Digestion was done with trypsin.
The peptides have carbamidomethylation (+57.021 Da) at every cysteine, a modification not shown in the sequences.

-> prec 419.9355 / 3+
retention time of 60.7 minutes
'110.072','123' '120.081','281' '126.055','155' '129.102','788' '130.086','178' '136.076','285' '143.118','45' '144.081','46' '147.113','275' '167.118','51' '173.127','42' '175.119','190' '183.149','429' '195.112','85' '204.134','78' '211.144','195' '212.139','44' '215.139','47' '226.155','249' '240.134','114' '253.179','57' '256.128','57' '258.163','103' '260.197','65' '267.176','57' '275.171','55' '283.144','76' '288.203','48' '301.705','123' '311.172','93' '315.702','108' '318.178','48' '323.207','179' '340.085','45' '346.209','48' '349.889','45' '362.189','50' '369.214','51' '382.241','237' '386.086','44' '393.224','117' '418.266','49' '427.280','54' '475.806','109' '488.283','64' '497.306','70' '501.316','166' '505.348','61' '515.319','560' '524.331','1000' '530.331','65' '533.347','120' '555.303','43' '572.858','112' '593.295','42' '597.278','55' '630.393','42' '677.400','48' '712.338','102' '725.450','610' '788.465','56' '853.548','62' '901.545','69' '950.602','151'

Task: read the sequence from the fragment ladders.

Precursor neutral mass is 1256.785 Da (m/z 419.9355, charge state 3+).

y series, reading in from the C-terminus, initial value water plus a proton (19.018):
y1 147.113: +128.095 = K
y2 260.197: +113.084 = L/I
y4 418.266: +158.069 = a gap, perhaps A + S, or G + T
y5 515.319: +97.053 = P
y7 725.450: +210.131 = a gap, perhaps L/I + P
y8 853.548: +128.098 = K
y9 950.602: +97.054 = P
Delta mass, final y ion to intact peptide (MH+): 307.19 = an unread stretch

The b-ion series, read from the N-terminus, with a start of 1.007 (one proton):
b2 211.144: +210.137 = a gap, perhaps L/I + P
b? 533.347: +322.203 = an unread stretch
b? 630.393: +97.046 = P

From b 211.144, y 950.602 and the neutral mass: 97.05 = P
From b 630.393, y 515.319 and the neutral mass: 113.09 = L/I

That gives <210.137>PPKPLP<158.069>LK; these steps do not settle the rest. Leu and Ile weigh the same, so both are written L.

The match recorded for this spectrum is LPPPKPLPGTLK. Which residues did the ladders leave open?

210.137 = LP (calculated 210.137)
158.069 = GT (calculated 158.069)
Calculated mass 1256.786 Da; observed 1256.785 Da.

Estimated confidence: 99%
Peaks accounted for:
129.10 → y1-H2O
130.09 → y1-NH3
147.11 → y1
167.12 → PP-CO internal
183.15 → a2
195.11 → PP internal
211.14 → b2
215.14 → TL internal
226.16 → PK internal
256.13 → PGT internal
258.16 → y5²⁺
260.20 → y2
267.18 → b5²⁺
315.70 → b6²⁺
323.21 → PPK internal
349.89 → y10³⁺
369.21 → LPGT internal
382.24 → y11³⁺
418.27 → y4
427.28 → y8²⁺
475.81 → y9²⁺
497.31 → y5-H2O
505.35 → a5
515.32 → y5
524.33 → y10²⁺
533.35 → b5
572.86 → y11²⁺
630.39 → b6
725.45 → y7
853.55 → y8
950.60 → y9